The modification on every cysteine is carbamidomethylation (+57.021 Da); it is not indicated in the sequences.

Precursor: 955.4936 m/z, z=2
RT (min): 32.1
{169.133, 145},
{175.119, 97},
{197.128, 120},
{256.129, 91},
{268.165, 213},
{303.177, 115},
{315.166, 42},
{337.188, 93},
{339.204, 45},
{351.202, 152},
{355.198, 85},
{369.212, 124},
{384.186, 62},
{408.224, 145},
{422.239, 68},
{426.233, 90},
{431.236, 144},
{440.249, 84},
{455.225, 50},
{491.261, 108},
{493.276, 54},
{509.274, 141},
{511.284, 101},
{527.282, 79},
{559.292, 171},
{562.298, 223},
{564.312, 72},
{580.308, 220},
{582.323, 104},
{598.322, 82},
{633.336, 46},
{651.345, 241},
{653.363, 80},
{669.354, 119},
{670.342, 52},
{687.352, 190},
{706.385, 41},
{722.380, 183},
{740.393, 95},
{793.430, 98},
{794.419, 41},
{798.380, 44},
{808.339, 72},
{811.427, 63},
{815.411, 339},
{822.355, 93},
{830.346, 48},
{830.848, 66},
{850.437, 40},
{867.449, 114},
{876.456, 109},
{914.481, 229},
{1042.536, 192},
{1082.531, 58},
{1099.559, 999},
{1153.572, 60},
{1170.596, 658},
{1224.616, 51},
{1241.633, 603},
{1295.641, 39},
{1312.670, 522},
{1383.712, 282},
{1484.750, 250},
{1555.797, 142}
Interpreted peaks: int PV-CO (169.133), y1 (175.119), int PV (197.128), b3 (256.129), int APV (268.165), y2 (303.177), int ATAA (315.166), b4-H2O (337.188), int APVA (339.204), b4 (355.198), int PVAT (369.212), b5-H2O (408.224), b5 (426.233), y3 (431.236), int PVATA (440.249), b6-H2O (509.274), int PVATAA (511.284), b6 (527.282), y4 (559.292), b7-H2O (580.308), b7 (598.322), b8-H2O (651.345), b8 (669.354), y5 (687.352), b9-H2O (722.380), b9 (740.393), y6-NH3 (798.380), b10 (811.427), y6 (815.411), b11-H2O (850.437), y17-H2O^2 (867.449), y17^2 (876.456), y7 (914.481), y8 (1042.536), y9-NH3 (1082.531), y9 (1099.559), y10-NH3 (1153.572), y10 (1170.596), y11-NH3 (1224.616), y11 (1241.633), y12-NH3 (1295.641), y12 (1312.670), y13 (1383.712), y14 (1484.750), y15 (1555.797)
Ranked matches:
1) SAPVATAAAAGQVQQQQQR (high)
Monoisotopic mass: 1908.9766 Da | Precursor mass error: -2.1 ppm | Matched intensity: 84% | Protein's organism: Homo sapiens | Order not fixed by the main ion series: S1-A2

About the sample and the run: Sample: Homo sapiens. Note that fragmentation was by HCD.